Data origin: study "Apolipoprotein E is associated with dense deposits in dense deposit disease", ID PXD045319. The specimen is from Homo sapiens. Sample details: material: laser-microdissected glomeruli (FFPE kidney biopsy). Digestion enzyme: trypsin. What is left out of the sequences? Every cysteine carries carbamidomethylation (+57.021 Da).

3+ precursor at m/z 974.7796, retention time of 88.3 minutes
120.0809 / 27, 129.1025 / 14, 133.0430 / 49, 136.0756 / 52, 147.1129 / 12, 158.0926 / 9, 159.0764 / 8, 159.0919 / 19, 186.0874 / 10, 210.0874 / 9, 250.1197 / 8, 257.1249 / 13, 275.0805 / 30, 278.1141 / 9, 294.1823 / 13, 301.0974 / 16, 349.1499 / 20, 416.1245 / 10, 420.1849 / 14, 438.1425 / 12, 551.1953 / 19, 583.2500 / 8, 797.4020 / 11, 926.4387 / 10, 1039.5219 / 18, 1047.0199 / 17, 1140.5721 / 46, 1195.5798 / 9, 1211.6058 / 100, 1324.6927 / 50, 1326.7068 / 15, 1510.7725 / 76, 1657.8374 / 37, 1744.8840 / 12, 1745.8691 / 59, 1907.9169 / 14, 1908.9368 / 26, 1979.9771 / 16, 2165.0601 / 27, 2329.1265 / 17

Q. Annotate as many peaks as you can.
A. 1211.6058 -> y10; 1510.7725 -> y12; 136.0756 -> Imm-Y; 1324.6927 -> y11; 133.0430 -> Imm-C(cam); 1140.5721 -> y9; 1657.8374 -> y13; 275.0805 -> int. CN; 120.0809 -> Imm-F; 349.1499 -> int. YAN; 159.0919 -> Imm-W; 1039.5219 -> y8; 1047.0199 -> y17^2; 301.0974 -> b3-18; 129.1025 -> y1-18; 1907.9169 -> y15; 420.1849 -> int. YANA; 294.1823 -> y2; 257.1249 -> int. ANA; 147.1129 -> y1; 438.1425 -> int. CNY; 1744.8840 -> y14; 797.4020 -> y6; 186.0874 -> int. AN; 926.4387 -> y7; 416.1245 -> b4-17; 158.0926 -> int. AN-28; 278.1141 -> int. NY; 250.1197 -> int. NY-28; 159.0764 -> b2

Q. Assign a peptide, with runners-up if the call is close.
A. GTCNYYANAYSFWLATIERSEMFK (99%)

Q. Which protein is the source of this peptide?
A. Collagen alpha-1(IV) chain (COL4A1, P02462), residues 1620 to 1643.